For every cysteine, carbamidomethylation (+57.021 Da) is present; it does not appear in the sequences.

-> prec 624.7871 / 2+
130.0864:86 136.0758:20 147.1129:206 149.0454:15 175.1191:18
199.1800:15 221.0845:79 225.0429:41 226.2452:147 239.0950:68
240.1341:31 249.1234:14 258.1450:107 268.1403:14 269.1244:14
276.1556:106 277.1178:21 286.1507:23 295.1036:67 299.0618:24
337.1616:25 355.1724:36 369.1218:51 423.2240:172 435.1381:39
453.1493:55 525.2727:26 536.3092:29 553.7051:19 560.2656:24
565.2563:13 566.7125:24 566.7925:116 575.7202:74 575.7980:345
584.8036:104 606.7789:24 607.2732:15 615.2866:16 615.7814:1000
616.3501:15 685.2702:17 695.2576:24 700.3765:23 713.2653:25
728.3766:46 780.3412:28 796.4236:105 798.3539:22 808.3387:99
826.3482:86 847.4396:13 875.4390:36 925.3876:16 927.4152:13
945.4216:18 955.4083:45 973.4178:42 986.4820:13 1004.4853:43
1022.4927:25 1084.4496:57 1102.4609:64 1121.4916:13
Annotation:
| m/z | ion |
|---|---|
| 147.1129 | y1 |
| 276.1556 | y2 |
| 423.2240 | y3 |
| 536.3092 | y4 |
| 796.4236 | y6 |
| 560.2656 | y8(2+) |
| 286.1507 | b2 |
| 453.1493 | b3 |
| 713.2653 | b5 |
| 826.3482 | b6 |
| 973.4178 | b7 |
| 1102.4609 | b8 |
| 130.0864 | y1-17 |
| 258.1450 | y2-18 |
| 268.1403 | b2-18 |
| 269.1244 | b2-17 |
| 355.1724 | b3-98 |
| 435.1381 | b3-18 |
| 615.2866 | b5-98 |
| 695.2576 | b5-18 |
| 728.3766 | b6-98 |
| 808.3387 | b6-18 |
| 875.4390 | b7-98 |
| 955.4083 | b7-18 |
| 1004.4853 | b8-98 |
| 1084.4496 | b8-18 |
| 685.2702 | a5 |
| 798.3539 | a6 |
| 945.4216 | a7 |
| 575.7980 | precursor-98(2+) |
| 615.7814 | precursor-18(2+) |
| 249.1234 | internal-FE-28 |
| 277.1178 | internal-FE |
| 136.0758 | imm. Y |
Ranking:
1) ERS(ph)PYIFEK 99%
Formula: C54H82N13O19P
Calculated monoisotopic mass: 1247.5588 Da
Cleavages seen: 7 of 8
Measured neutral mass: 1247.560 Da

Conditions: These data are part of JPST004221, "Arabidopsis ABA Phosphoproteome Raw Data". This sample is of Arabidopsis thaliana origin. Recorded for this sample: strain: Col-0; genotype: wild type; material: shoot; treatment: abscisic acid (ABA); dose: 50 µM; time: 90 min; extract: phosphopeptide enrichment (HAMMOC). Digestion protease: trypsin. Run on Q Exactive, fragmented with HCD.